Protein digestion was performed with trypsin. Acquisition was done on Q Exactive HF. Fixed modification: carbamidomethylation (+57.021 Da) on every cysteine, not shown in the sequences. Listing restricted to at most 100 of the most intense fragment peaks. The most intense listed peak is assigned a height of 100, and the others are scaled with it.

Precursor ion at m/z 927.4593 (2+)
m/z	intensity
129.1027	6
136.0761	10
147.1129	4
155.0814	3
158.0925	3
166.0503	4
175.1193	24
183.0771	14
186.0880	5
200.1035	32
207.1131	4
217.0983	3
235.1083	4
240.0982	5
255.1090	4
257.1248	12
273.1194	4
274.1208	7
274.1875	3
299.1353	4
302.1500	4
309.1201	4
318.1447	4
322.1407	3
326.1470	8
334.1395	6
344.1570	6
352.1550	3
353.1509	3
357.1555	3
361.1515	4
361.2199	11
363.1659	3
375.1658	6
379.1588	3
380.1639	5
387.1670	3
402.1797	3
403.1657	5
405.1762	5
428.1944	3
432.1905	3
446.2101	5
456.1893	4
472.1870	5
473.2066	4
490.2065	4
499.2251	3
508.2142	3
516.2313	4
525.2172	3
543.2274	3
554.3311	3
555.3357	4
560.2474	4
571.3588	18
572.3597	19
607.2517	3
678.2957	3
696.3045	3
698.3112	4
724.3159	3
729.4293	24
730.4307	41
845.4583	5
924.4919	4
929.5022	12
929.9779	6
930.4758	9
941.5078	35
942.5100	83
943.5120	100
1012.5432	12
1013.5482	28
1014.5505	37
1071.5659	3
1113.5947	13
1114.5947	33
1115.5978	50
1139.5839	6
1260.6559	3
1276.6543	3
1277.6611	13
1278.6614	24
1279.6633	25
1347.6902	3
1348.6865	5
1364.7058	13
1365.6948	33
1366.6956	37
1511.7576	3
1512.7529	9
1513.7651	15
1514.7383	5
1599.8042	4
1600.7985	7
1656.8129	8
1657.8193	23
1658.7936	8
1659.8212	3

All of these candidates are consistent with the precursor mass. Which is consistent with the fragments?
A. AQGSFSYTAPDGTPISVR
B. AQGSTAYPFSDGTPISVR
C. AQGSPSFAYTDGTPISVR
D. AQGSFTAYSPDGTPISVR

Selected: A, AQGSFSYTAPDGTPISVR. The b and y ion matches total 12 for A, 9 for B, 8 for C and 9 for D.

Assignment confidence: confident, 99%
Explained peaks: 136.0761 -> Y immonium; 158.0925 -> y1-NH3; 175.1193 -> y1; 183.0771 -> b2-NH3; 200.1035 -> b2; 240.0982 -> b3-NH3; 255.1090 -> int QGS-H2O; 257.1248 -> b3; 273.1194 -> int QGS; 274.1875 -> y2; 322.1407 -> int SFS; 326.1470 -> b4-H2O; 344.1570 -> b4; 361.2199 -> y3; 379.1588 -> int GSFS; 554.3311 -> y5-NH3; 560.2474 -> b6-H2O; 571.3588 -> y5; 729.4293 -> y7; 941.5078 -> y9; 1012.5432 -> y10; 1113.5947 -> y11; 1276.6543 -> y12